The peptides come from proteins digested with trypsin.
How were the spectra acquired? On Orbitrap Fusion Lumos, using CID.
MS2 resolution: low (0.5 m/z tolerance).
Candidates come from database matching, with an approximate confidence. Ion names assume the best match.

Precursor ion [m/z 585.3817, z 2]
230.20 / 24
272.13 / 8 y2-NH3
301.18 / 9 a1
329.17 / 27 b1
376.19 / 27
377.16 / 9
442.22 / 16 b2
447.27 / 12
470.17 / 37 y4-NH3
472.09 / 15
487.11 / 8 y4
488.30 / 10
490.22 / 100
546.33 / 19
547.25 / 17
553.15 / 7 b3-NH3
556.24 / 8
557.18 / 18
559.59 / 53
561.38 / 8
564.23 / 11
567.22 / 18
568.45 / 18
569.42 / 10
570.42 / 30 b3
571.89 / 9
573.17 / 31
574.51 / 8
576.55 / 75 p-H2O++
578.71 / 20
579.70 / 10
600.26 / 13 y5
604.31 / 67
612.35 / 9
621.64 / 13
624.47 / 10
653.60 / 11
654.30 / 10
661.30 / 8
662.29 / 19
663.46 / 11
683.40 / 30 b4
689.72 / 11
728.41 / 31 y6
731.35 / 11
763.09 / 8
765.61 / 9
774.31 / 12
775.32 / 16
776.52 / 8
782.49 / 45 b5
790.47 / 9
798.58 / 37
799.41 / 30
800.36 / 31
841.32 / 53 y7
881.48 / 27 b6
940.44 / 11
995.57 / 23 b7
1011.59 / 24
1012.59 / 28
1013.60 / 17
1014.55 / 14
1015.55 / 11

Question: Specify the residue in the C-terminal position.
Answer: Arginine, written R.

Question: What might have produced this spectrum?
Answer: [TMT6plex]-VIQIVVNR (very strong, 99%)

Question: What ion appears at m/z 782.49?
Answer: Peak at m/z 782.49, assigned b5: the first 5 residues (VIQIV), charge 1+.